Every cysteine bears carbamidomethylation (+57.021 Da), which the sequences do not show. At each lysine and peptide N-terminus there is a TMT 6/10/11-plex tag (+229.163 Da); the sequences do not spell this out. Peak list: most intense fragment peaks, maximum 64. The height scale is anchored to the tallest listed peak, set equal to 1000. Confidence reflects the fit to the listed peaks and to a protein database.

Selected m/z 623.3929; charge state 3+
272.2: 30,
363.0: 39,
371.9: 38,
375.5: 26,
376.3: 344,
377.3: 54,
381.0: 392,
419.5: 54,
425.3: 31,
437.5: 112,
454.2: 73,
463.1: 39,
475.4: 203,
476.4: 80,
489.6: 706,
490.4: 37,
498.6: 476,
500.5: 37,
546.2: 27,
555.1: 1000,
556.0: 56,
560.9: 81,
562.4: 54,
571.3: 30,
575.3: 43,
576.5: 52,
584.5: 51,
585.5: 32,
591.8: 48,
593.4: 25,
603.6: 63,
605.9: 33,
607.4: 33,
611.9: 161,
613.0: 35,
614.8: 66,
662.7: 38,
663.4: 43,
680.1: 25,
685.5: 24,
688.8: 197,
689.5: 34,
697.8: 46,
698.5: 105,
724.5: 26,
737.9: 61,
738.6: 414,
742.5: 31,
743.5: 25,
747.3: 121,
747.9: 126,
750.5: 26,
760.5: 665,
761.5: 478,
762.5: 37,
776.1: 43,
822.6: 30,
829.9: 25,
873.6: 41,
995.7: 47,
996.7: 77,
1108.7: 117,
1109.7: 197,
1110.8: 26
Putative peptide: VVGVPVGSALPSTVK [99%]
Modifications: only the fixed ones | Elemental formula: C80[13C]8H152N18[15N]2O23 | Monoisotopic mass: 1867.1548 Da | Share of listed intensity explained: 60% | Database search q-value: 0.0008 | Protein: YEATS domain-containing protein 2 (YEATS2, Q9ULM3) | Residues: 650-664
Peaks accounted for: 376.3 (y1), 377.3 (y1 isotope), 381.0 (y5++), 437.5 (y6++), 475.4 (y2), 476.4 (y2 isotope), 489.6 (b9-H2O++), 498.6 (b9++), 555.1 (b10++), 576.5 (y3), 584.5 (b4), 688.8 (b13-H2O++), 742.5 (y5-H2O), 747.3 (b14++), 760.5 (y5), 873.6 (y6), 995.7 (b9), 1108.7 (b10)

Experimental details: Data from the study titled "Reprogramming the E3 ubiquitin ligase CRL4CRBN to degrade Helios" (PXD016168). organism=Homo sapiens. Sample details: run type: fraction series; strain: Jurkat; material: cells; health: T-cell acute lymphoblastic leukemia cell line; time: 4 hours; tmt channels: vehicle (DMSO) x3, ALV1 1 µM, ALV2 1 µM; fraction: 9. The enzyme used for digestion was trypsin. Instrument: Orbitrap Fusion Lumos, CID. Expect fragment mass errors of up to 0.5 m/z.